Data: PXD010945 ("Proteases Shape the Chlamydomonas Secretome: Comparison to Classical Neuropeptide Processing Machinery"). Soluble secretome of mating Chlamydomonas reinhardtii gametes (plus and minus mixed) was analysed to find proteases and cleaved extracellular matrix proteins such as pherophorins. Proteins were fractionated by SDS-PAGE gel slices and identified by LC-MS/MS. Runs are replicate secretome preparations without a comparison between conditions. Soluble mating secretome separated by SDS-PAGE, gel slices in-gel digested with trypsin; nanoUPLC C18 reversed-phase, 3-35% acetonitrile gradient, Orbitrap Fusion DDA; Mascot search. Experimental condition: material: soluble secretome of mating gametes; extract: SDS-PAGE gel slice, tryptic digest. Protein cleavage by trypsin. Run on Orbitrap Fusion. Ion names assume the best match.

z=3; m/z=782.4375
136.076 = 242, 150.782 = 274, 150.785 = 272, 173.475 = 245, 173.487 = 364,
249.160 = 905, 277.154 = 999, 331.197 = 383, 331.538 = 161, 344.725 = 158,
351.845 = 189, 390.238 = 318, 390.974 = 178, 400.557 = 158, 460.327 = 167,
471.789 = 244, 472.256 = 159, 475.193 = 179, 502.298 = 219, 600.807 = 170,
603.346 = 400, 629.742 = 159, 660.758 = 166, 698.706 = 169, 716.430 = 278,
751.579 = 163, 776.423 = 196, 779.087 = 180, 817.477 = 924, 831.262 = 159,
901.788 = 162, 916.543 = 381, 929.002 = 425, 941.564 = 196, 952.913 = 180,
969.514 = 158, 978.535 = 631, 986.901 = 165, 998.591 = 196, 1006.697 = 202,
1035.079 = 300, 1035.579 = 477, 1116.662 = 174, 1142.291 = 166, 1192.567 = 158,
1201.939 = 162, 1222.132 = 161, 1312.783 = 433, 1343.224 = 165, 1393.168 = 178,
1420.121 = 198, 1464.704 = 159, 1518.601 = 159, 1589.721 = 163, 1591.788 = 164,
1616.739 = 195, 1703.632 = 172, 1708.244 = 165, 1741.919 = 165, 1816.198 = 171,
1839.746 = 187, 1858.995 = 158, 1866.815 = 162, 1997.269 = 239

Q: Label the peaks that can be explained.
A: 502.298: y4, 603.346: y5 +T, 716.430: y6 +L, 817.477: y7 +T, 916.543: y8 +V, 1116.662: y10 +SI, 1312.783: y12 +PV, 929.002: y17++, 978.535: y18++ +V, 1035.079: y19++ +I, 277.154: b2 +IY, 390.238: b3 +I, 249.160: a2, 136.076: imm(Y), 1035.579: y19++ iso1

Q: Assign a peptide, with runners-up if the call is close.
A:
1. IYIVDEDGKPVSIVTLTDVLR - secure

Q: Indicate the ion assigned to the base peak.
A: The identity of the m/z 277.154 peak is b2: the first 2 residues (IY), charge 1+.

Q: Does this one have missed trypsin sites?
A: Missed sites: 0.

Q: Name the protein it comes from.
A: CBS domain-containing protein (CHLRE_12g528000v5, A8J5B8), residues 346 to 366.